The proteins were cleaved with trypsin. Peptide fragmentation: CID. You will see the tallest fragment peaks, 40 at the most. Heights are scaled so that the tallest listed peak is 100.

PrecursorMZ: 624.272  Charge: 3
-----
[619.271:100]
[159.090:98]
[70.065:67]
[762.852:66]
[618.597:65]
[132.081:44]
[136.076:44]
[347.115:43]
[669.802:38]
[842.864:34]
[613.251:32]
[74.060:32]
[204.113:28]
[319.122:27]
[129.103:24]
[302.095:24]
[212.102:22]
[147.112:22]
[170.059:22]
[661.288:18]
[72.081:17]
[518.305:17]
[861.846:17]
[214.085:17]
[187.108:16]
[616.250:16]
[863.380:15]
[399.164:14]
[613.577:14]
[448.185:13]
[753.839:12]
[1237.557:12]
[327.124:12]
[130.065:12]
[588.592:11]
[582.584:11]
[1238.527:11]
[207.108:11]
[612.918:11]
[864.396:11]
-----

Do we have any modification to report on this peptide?
Yes. Modification list: carbamidomethylation on C2.

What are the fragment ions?
imm. P (70.065); imm. V (72.081); y1++ (74.060); y1-H2O (129.103); imm. Y (136.076); y1 (147.112); imm. W (159.090); int SV (187.108); int PN (212.102); a2 (319.122); b2 (347.115); int C[Carbamidomethyl]SVT (448.185); y4 (518.305); b5-H2O (616.250); precursor-NH3+++ (618.597); y10++ (619.271); y11-NH3++ (661.288); y11++ (669.802); y13-H2O++ (753.839); y13++ (762.852); y14++ (842.864); y7 (863.380); y10 (1237.557)

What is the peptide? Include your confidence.
WC[Carbamidomethyl]SVTPNYDDDKGWK
Confidence: 99%

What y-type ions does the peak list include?
y1, y4, y7, y10, y11, y13 and y14.

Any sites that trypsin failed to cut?
1 left uncut: after K12.

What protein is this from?
Fibronectin type-II domain-containing protein (A0A3Q2IDD1), residues 70 to 84.

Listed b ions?
b2.